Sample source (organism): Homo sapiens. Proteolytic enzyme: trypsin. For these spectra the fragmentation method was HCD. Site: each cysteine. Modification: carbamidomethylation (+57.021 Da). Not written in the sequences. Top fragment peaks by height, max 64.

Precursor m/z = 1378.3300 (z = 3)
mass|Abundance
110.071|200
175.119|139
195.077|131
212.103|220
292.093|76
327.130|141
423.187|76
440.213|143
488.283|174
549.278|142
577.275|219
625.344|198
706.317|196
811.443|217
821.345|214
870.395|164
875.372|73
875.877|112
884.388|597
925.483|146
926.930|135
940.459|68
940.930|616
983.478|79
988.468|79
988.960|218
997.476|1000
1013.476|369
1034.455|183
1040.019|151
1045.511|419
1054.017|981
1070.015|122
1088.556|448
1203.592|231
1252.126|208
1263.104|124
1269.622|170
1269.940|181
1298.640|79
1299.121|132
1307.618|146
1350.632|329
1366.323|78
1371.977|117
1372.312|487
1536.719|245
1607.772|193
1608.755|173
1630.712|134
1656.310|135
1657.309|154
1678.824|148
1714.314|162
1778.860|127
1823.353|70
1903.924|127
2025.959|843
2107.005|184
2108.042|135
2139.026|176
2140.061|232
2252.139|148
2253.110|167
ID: NPDLHEDNVTEQTHHIIIPSYAAWFDYNSVHAIER at M+1 (highly likely)
PTMs: none
Calculated monoisotopic mass: 4130.9511 Da
Matched intensity: 79%
Protein's organism: Homo sapiens
Measured neutral mass: 4131.968 Da (M+1 peak)
Labelled peaks:
| m/z | ion |
|---|---|
| 997.476 | b17++ |
| 1054.017 | b18++ |
| 2025.959 | y17 |
| 940.930 | b16++ |
| 884.388 | b15++ |
| 1372.312 | p-NH3+++ |
| 1088.556 | y9 |
| 1045.511 | b18-NH3++ |
| 1013.476 | y17++ |
| 1350.632 | y11 |
| 1536.719 | y12 |
| 1203.592 | y10 |
| 212.103 | b2 |
| 577.275 | b5 |
| 988.960 | b17-NH3++ |
| 811.443 | y7 |
| 821.345 | b7 |
| 110.071 | imm H |
| 625.344 | y5 |
| 706.317 | b6 |
| 1607.772 | y13 |
| 2107.005 | b18 |
| 1034.455 | b9 |
| 2139.026 | y18 |
| 488.283 | y4 |
| 2252.139 | y19 |
| 1678.824 | y14 |
| 925.483 | y8 |
| 440.213 | b4 |
| 549.278 | a5 |
| 327.130 | b3 |
| 175.119 | y1 |
| 1656.310 | y28++ |
| 1630.712 | b14 |
| 195.077 | b2-NH3 |
| 1263.104 | b22++ |
| 1070.015 | y18++ |
| 1371.977 | p-H2O+++ |
| 875.877 | b15-NH3++ |
| 1298.640 | b23++ |
| 988.468 | b17-H2O++ |
| 423.187 | b4-NH3 |
| 875.372 | b15-H2O++ |